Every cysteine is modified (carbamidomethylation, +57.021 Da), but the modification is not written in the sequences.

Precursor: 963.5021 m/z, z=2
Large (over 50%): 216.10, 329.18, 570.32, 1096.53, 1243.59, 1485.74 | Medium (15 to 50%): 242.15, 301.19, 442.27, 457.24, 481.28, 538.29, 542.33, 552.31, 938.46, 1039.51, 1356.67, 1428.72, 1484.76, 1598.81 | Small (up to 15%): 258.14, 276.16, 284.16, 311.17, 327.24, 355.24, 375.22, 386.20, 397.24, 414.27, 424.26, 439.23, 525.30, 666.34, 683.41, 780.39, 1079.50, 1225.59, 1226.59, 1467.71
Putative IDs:
1) SGAILGAIFGTGTNGAYVEK - near certain
Molecular formula: C86H136N22O28; Theoretical neutral mass: 1924.9894 Da; Precursor error: +0.1 ppm; Matched intensity: 74%; Protein match: glucokinase (SMACR_01265, A0A8S8ZXR2); Species: Sordaria macrospora; Measured neutral mass: 1924.990 Da; Residues the ladder does not order: S1-A3, G6-A7, G12-T13, G15-A16, E19-K20
Assigned peaks: 276.16 (y2) | 375.22 (y3) | 538.29 (y4) | 666.34 (y6) | 780.39 (y7) | 938.46 (y9) | 1039.51 (y10) | 1096.53 (y11) | 1243.59 (y12) | 1356.67 (y13) | 216.10 (b3) | 329.18 (b4) | 442.27 (b5) | 570.32 (b7) | 683.41 (b8) | 258.14 (y2-H2O) | 1079.50 (y11-NH3) | 1225.59 (y12-H2O) | 1467.71 (y15-NH3) | 311.17 (b4-H2O) | 424.26 (b5-H2O) | 481.28 (b6-H2O) | 552.31 (b7-H2O) | 301.19 (a4) | 414.27 (a5) | 542.33 (a7) | 242.15 (int(GAI)) | 1226.59 (y12-H2O isotope)

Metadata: The sample material stems from Sordaria macrospora. Peptides were produced with trypsin as the protease.